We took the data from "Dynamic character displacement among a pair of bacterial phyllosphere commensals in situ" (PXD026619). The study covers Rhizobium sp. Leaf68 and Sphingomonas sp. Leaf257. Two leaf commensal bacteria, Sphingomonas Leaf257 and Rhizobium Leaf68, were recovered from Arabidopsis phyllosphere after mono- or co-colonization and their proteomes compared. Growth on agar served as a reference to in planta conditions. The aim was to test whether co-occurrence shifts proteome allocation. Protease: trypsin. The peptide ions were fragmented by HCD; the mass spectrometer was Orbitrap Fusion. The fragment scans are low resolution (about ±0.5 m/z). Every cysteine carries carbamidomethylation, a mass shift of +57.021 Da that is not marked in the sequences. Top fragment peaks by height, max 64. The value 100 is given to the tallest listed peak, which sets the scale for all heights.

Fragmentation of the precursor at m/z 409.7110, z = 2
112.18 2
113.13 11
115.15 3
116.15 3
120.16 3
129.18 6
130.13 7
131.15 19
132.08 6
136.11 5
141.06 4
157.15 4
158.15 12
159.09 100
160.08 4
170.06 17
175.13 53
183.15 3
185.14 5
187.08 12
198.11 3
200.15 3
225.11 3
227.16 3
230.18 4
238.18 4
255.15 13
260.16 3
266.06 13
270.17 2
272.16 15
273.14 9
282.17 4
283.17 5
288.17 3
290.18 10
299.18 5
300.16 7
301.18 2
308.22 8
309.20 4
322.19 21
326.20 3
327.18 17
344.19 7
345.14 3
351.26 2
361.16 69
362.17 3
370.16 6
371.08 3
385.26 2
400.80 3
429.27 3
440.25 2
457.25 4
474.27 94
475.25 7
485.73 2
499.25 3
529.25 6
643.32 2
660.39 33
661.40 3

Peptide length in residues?
Residues: 7.

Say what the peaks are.
a2 131.15
b2-H2O 141.06
y1-H2O 157.15
y1-NH3 158.15
y1 175.13
y2-H2O 272.16
y2 290.18
b3-H2O 327.18
y3-NH3 344.19
y3 361.16
y3 iso1 362.17
b4-H2O 440.25
y4-NH3 457.25
y4 474.27
y4 iso1 475.25
b5 529.25
y5-NH3 643.32
y5 660.39
y5 iso1 661.40

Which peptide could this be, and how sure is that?
GTWLADR
Reliability: 0.99

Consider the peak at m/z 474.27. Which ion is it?
m/z 474.27 is labelled y4, which refers to the last 4 residues (LADR), charge 1+.